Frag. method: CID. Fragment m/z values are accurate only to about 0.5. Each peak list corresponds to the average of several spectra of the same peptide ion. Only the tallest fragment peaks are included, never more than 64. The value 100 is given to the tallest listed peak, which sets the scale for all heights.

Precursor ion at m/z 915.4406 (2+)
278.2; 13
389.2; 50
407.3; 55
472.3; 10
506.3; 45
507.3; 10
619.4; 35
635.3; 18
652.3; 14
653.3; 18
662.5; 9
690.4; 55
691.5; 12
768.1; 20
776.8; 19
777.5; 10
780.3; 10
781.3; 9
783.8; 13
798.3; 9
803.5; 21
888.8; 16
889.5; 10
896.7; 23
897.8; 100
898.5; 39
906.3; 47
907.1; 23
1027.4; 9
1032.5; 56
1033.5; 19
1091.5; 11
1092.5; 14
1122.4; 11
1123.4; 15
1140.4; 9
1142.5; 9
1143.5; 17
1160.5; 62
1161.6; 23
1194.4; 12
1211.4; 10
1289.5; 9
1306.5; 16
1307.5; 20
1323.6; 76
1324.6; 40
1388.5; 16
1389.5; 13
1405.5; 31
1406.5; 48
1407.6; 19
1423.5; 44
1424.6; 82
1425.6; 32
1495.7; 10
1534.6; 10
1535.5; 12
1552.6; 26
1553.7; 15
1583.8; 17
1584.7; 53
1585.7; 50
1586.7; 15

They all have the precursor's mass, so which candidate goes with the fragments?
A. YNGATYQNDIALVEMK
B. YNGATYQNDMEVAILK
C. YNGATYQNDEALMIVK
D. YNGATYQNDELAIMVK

Final answer: A, YNGATYQNDIALVEMK.

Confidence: 99%
Assignments: y12 (1424.6); y11 (1323.6); y10 (1160.5); y9 (1032.5); y6 (690.4); y3 (407.3); b4-NH3 or y3-H2O (389.2); prec-H2O++ (906.3); y4 (506.3); b13 (1423.5); y5 (619.4); y12 isotope (1425.6); b14 or y14 (1552.6); y10 isotope (1161.6); y7 (803.5); b12-NH3 (1307.5); y9 isotope (1033.5); y14++ (776.8); b6-NH3 (653.3); y10-NH3 (1143.5); b12-H2O or y11-NH3 (1306.5); b10-NH3 (1123.4); b6-H2O (652.3); y2 or b2 (278.2); b11-NH3 (1194.4); y6 isotope (691.5); b10-H2O (1122.4); y13 (1495.7); b7-H2O (780.3); b14-H2O or y14-H2O (1534.6); b11 (1211.4); y11++ (662.5); b9 (1027.4); b7 (798.3); y10-H2O (1142.5); b10 (1140.4)